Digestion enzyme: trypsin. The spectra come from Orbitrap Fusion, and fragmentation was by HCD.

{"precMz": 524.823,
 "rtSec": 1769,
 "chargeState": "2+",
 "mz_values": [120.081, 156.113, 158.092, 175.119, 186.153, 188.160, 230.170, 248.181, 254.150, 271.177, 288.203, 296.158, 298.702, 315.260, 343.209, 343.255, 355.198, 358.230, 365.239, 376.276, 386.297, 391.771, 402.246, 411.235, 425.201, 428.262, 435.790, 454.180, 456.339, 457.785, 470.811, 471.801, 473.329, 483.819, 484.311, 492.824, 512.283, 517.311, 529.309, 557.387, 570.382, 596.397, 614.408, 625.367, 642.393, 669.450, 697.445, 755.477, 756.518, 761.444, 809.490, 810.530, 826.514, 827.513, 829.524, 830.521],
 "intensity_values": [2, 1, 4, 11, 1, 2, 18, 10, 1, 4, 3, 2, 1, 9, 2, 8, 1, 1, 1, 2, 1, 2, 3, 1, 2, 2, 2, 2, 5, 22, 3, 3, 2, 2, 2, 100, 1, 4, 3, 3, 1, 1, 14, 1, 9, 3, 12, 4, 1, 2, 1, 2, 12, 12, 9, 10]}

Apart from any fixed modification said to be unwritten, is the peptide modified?
Yes. What should be reported: a TMT 6/10/11-plex tag on the N-terminus and oxidation on M5.

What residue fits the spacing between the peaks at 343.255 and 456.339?
Difference 113.084, in line with leucine or isoleucine (L/I) (residue mass 113.084).

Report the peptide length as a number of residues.
Peptide length = 7 residues.

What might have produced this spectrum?
(+229.16)-ILTGM(+15.99)LR - firm, 99%

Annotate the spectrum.
y1 at 175.119, y2 at 288.203, b1 at 343.255, b2 at 456.339, b3 at 557.387, b4 at 614.408, b5 at 761.444, y1-17 at 158.092, y2-17 at 271.177, y4-64 at 428.262, y5-64 at 529.309, y6-64 at 642.393, b4-18 at 596.397, b5-64 at 697.445, b6-64 at 810.530, a1 at 315.260, p-64^2 at 492.824, cleaved tag at 230.170

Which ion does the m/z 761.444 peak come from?
m/z: 761.444 | Ion: b5 | Description: the first 5 residues (ILTGM), charge 1+

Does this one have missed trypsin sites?
None were missed.